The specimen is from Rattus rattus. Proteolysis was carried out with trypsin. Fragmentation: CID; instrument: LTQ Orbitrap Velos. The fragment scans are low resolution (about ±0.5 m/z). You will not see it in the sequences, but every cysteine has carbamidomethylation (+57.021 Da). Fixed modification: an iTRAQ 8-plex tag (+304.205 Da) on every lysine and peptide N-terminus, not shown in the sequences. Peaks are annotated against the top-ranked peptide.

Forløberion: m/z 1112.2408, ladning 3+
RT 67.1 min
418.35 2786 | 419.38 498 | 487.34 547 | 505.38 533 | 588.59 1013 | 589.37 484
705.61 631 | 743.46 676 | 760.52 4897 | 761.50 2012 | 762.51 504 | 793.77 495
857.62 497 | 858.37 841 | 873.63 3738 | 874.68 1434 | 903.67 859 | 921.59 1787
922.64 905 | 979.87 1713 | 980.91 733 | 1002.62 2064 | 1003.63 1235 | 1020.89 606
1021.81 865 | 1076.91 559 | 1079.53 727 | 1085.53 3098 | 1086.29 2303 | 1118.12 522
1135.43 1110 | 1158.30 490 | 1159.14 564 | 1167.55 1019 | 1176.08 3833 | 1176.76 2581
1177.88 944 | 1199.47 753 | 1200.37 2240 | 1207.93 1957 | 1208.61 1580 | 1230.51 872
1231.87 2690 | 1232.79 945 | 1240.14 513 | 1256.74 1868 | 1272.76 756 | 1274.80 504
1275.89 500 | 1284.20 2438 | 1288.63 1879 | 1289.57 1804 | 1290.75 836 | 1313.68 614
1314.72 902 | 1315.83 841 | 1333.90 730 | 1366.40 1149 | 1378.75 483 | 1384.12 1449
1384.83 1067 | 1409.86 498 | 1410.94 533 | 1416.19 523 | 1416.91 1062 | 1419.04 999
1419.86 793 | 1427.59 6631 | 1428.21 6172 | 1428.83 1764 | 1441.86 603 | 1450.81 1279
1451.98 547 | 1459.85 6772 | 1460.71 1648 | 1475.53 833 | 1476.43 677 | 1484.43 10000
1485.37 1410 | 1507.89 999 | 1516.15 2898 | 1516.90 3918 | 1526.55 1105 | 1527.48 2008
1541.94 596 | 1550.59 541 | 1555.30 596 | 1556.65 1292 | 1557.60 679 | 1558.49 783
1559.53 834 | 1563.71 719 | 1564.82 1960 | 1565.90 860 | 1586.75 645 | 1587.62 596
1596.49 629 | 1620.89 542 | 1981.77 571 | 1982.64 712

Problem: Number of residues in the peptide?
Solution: It contains 27 residues.

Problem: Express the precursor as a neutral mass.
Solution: 3333.701 Da, the result of (m/z minus 1.00728) times 3.

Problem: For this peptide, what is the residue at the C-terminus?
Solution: That is arginine (R).

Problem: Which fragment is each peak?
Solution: b1 418.35, b1 13C 419.38, b2-H2O 487.34, b2 505.38, b4 705.61, y7-NH3 743.46, y7 760.52, y7 13C 761.50, b12(2+) 793.77, b13(2+) 858.37, y8 873.63, y8 13C 874.68, b6 921.59, b6 13C 922.64, b15(2+) 979.87, y9 1002.62, y9 13C 1003.63, b18(2+) 1167.55, b8 1176.76, b8 13C 1177.88, y21(2+) 1207.93, b19(2+) 1231.87, b20(2+) 1288.63, y14 1620.89

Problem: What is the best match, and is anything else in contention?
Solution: ISTVSEVRIPAQENEM(ox)EVELPVSTNSR (prob. 99%)

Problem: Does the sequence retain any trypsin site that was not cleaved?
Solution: The number of missed sites is 1: after R8.

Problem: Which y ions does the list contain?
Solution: y7, y8, y9, y14 and y21.

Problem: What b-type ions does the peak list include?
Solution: b1, b2, b4, b6, b8, b12, b13, b15, b18, b19 and b20.

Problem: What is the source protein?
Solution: Kinesin-like protein KIF2C (Kif2c, Q62909, Rattus norvegicus), residues 60 to 86.